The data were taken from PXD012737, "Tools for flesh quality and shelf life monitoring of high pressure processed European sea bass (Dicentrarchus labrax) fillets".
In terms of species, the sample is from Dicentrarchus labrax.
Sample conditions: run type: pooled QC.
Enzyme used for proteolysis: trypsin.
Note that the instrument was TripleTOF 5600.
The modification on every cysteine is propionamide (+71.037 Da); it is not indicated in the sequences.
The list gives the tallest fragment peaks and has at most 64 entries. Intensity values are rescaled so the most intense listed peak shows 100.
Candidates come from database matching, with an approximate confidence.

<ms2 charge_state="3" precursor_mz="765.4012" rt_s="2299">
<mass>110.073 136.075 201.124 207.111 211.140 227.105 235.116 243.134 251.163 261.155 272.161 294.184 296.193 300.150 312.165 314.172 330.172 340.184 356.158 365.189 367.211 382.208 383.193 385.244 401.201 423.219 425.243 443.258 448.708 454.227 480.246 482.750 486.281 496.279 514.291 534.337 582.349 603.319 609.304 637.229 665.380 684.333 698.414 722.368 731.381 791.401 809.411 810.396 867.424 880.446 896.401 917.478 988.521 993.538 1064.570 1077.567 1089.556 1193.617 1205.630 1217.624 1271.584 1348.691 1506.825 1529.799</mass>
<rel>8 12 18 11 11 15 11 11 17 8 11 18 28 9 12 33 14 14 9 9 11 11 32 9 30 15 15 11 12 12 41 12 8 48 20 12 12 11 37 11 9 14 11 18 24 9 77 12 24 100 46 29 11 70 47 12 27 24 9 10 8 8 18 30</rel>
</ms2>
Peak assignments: 603.319 (y4), 731.381 (y5), 917.478 (y7), 988.521 (y8), 1089.556 (y9), 1217.624 (y10), 534.337 (b5), 665.380 (b6), 867.424 (b8), 482.750 (b9++), 1077.567 (b10), 1205.630 (b11), 110.073 (imm. H)
Candidates:
#1 HLVALMSDPLQTASVQWLER - 0.99
PTMs: none; Chemical formula: C102H164N28O30S; Calculated monoisotopic mass: 2293.1889 Da; Intensity explained: 15%; Residues whose order the peaks leave open: H1-L5, S7-D8, S14-V15, W17-R20